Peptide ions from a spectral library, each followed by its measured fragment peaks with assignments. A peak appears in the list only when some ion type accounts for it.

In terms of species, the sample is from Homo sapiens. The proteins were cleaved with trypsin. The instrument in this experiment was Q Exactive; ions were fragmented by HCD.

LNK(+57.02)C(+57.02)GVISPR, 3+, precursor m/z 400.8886
112.0872 | 12 R-NH3 immonium
158.0920 | 7 y1-NH3+
173.1287 | 15 internal IS-CO
175.1189 | 55 y1+
183.1123 | 7 internal IS-H2O
201.1235 | 5 internal IS
255.1445 | 38 y2-NH3+
272.1720 | 24 y2+
341.1901 | 5 y3-H2O+
342.1763 | 12 y3-NH3+
359.2026 | 82 y3+
472.2868 | 100 y4+
487.2653 | 6 y8++
544.2889 | 5 y9++
571.3577 | 6 y5+
628.3734 | 30 y6+
630.2959 | 5 b5+
729.3708 | 4 b6+
788.4042 | 29 y7+
Confidence: good, 85%
Could also be: (+57.02)-LNKC(+57.02)GVISPR (speculative, 5%)

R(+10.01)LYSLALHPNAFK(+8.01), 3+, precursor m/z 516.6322
110.0715 | 100 H immonium
120.0808 | 34 F immonium
136.0755 | 3 Y immonium
137.1163 | 26 y1-H2O+
155.1266 | 20 y1+
184.1078 | 4 internal PN-CO
185.1269 | 4 internal LA
212.1024 | 21 internal PN
235.1192 | 5 internal HP
251.1497 | 3 internal LH
283.1393 | 30 internal PNA
302.1949 | 8 y2+
361.1946 | 4 y6++
373.2309 | 6 y3+
430.2062 | 7 internal PNAF
470.2483 | 2 y4-NH3+
482.7814 | 11 b8++
487.2754 | 6 y4+
512.2810 | 4 b4-H2O+
530.2944 | 11 b4+
584.3264 | 38 y5+
588.3293 | 19 b10++
615.3877 | 6 a5+
623.8469 | 9 b11++
643.3799 | 15 b5+
686.4189 | 11 a6+
714.4153 | 29 b6+
721.3805 | 4 y6+
799.5039 | 32 a7+
827.4991 | 41 b7+
936.5615 | 7 a8+
964.5583 | 19 b8+
Confidence: firm, 99%

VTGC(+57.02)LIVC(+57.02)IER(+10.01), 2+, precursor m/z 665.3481
102.0553 | 9 E immonium
133.0428 | 39 C(cam) immonium
159.0764 | 9 internal TG
173.1282 | 60 a2+
183.1128 | 14 b2-H2O+
185.1269 | 40 y1+
190.0642 | 8 internal GC(+57.02)-CO
199.1802 | 9 internal LI-CO
201.1229 | 45 b2+
218.0594 | 23 internal GC(+57.02)
227.1750 | 7 internal LI
240.1336 | 28 b3-H2O+
246.1265 | 16 internal C(+57.02)L-CO
274.1217 | 24 internal C(+57.02)L
314.1695 | 9 y2+
319.1063 | 26 internal TGC(+57.02)
331.1441 | 17 internal GC(+57.02)L
390.1793 | 8 a4+
418.1755 | 9 b4+
432.1905 | 18 internal TGC(+57.02)L
587.2830 | 40 y4+
686.3512 | 100 y5+
799.4343 | 85 y6+
912.5198 | 52 y7+
1072.5399 | 14 y8+
1129.5723 | 64 y9+
Confidence: firm, 99%

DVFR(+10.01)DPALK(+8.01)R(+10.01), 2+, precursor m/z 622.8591
120.0811 | 26 F immonium
169.0965 | 6 internal PA
185.1271 | 78 y1+
187.1076 | 27 a2+
215.1029 | 11 b2+
250.2002 | 2 internal LK(+8.01)
282.1819 | 2 internal PAL
321.2363 | 2 y2+
506.8000 | 3 y8-H2O++
528.2823 | 16 b4+
556.3320 | 3 y9-H2O++
565.3450 | 31 y9++
602.4089 | 100 y5+
613.8459 | 16 parent-H2O++
626.2772 | 2 b5-NH3+
643.3063 | 66 b5+
700.4128 | 2 y6-NH3+
717.4333 | 7 y6+
783.4034 | 2 a7+
811.3947 | 5 b7+
896.4803 | 3 a8+
924.4899 | 10 b8+
1060.5920 | 19 b9+
Confidence: firm, 99%